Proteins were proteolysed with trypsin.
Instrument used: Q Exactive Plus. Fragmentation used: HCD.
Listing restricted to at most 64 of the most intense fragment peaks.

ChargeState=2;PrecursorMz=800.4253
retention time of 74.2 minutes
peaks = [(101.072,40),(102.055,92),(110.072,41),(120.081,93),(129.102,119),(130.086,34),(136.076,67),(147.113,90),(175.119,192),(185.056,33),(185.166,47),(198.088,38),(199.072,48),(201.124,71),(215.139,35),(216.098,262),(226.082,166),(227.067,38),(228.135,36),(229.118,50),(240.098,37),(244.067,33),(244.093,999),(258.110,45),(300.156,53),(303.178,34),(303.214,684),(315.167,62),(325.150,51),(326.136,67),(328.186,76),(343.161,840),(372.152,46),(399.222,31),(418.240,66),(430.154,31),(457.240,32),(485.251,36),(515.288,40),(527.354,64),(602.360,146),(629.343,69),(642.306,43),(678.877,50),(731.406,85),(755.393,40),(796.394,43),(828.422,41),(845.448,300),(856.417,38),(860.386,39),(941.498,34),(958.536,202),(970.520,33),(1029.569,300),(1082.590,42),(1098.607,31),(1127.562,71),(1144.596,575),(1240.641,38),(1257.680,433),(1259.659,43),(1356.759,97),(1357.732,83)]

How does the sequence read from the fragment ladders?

Converting the precursor at m/z 800.4253 (2+) to neutral mass gives 1598.836 Da.

Start at 19.018 (water plus a proton) and follow the y series from the C-terminus:
y1 175.119: +156.101 = R
y2 303.214: +128.095 = K
y3 418.240: +115.026 = D
y5 602.360: +184.120 = possibly A + L/I
y6 731.406: +129.046 = E
y7 845.448: +114.042 = N
y8 958.536: +113.088 = L/I
y9 1029.569: +71.033 = A
y10 1144.596: +115.027 = D
y11 1257.680: +113.084 = L/I
y12 1356.759: +99.079 = V
From the last y ion up to MH+: 243.08 = possibly D + Q, or E + N, or G + W

b series | from N-terminus | start H+ (1.007):
b2 244.093: +243.086 = possibly D + Q, or E + N, or G + W
b3 343.161: +99.068 = V
b 642.306: +299.145 = possibly L/I + W
b 755.393: +113.087 = L/I

From these steps alone: [243.086 Da]VLDALNE[184.120 Da]DKR. L stands for leucine or isoleucine, which have the same mass.

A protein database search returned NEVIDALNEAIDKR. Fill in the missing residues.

The gap of 243.086 is NE, calculated 243.086.
The gap of 184.120 is AI, calculated 184.121.
The whole peptide comes to 1598.826 Da, against 1598.836 measured.

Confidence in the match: almost certain
Assignments: imm E = 102.055, y(1) = 175.119, int. EV-CO = 201.124, a(2) = 216.098, b(2)-H2O = 226.082, b(2)-NH3 = 227.067, int. LN = 228.135, int. EV = 229.118, b(2) = 244.093, int. IDA = 300.156, y(2) = 303.214, a(3) = 315.167, b(3)-H2O = 325.150, b(3)-NH3 = 326.136, int. VID = 328.186, b(3) = 343.161, int. VIDA = 399.222, y(3) = 418.240, y(9)++ = 515.288, y(5) = 602.360, y(11)++ = 629.343, b(6) = 642.306, y(12)++ = 678.877, y(6) = 731.406, b(7) = 755.393, y(7)-NH3 = 828.422, y(7) = 845.448, y(8)-NH3 = 941.498, y(8) = 958.536, y(9) = 1029.569, y(10)-NH3 = 1127.562, y(10) = 1144.596, y(11) = 1257.680, y(12) = 1356.759